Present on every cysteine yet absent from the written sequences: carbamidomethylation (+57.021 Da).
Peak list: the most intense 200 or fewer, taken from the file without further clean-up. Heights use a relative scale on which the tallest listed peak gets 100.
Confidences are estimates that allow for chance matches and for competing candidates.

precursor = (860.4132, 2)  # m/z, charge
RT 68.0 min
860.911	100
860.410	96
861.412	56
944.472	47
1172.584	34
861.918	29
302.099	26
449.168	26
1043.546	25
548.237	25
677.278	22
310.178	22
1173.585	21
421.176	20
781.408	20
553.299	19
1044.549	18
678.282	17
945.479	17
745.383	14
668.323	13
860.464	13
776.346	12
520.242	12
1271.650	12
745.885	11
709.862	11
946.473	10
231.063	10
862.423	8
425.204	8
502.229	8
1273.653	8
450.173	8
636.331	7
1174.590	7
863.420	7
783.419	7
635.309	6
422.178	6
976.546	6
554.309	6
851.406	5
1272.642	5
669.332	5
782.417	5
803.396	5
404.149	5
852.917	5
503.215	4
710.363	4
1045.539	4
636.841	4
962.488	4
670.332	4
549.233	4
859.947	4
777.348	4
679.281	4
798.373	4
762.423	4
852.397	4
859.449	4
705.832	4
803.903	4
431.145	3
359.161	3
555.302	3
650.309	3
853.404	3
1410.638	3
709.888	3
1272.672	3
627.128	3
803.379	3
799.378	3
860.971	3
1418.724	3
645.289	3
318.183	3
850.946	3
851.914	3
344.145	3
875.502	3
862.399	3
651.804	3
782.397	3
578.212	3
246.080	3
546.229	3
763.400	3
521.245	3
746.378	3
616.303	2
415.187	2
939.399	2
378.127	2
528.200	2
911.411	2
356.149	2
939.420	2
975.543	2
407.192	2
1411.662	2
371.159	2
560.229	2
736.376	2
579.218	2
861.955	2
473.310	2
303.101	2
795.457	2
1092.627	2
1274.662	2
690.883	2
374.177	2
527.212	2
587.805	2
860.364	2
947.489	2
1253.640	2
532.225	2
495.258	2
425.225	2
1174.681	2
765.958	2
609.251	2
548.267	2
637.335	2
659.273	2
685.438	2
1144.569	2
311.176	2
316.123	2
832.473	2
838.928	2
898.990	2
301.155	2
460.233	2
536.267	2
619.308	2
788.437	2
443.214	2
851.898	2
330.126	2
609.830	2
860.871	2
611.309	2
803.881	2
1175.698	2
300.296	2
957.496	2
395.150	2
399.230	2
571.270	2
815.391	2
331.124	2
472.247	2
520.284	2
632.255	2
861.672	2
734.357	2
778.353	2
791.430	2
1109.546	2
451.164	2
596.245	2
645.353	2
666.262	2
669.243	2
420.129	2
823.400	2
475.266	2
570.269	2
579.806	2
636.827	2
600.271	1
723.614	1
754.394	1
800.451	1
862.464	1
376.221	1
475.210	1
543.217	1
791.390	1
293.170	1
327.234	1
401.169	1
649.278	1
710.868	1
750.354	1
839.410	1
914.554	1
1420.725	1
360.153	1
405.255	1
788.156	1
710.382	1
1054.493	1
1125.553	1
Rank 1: N(+0.98)DAFVEVYLDKDYK
Assignment confidence: 99%
Other contenders: n/a
Mods: deamidation on N1; Explained intensity: 69%; Precursor neutral mass: 1718.812 Da
Fragment ions: prec++ isotope (860.911) | prec++ (860.410) | prec++ 2nd isotope (861.412) | y7 (944.472) | y9 (1172.584) | prec++ 3rd isotope (861.918) | b3 (302.099) | b4 (449.168) | y8 (1043.546) | b5 (548.237) | b6 (677.278) | y2 (310.178) | y9 isotope (1173.585) | y6 (781.408) | y4 (553.299) | y8 isotope (1044.549) | b6 isotope (678.282) | y7 isotope (945.479) | y12++ (745.383) | y5 (668.323) | b7 (776.346) | a5 (520.242) | y10 (1271.650) | y12++ isotope (745.885) | y11++ (709.862) | b2 (231.063) | y3 (425.204) | y10 2nd isotope (1273.653) | b4 isotope (450.173) | y10++ (636.331) | y9 2nd isotope (1174.590) | prec-H2O++ (851.406) | y10 isotope (1272.642) | y5 isotope (669.332) | y6 isotope (782.417) | y11++ isotope (710.363) | y5 2nd isotope (670.332) | b7 isotope (777.348) | b6 2nd isotope (679.281) | b12++ (705.832) | y5-H2O (650.309) | b12 (1410.638) | y11 (1418.724) | internal AFV (318.183) | prec-H2O++ isotope (851.914) | y6-H2O (763.400) | a5 isotope (521.245) | b8 (939.399) | a8 (911.411) | y3-H2O (407.192) | y12-H2O++ (736.376) | b3 isotope (303.101) | y10 3rd isotope (1274.662) | y10-H2O (1253.640) | b6-H2O (659.273) | y4-NH3 (536.267) | b7 2nd isotope (778.353) | y10++ isotope (636.827) | internal VYL (376.221) | y11++ 2nd isotope (710.868)

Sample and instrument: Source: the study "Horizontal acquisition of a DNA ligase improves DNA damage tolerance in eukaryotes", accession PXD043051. Sample origin: Adineta vaga. Experimental condition: material: whole animal soluble protein extract. The proteins had been digested by trypsin. The instrument in this experiment was timsTOF Pro.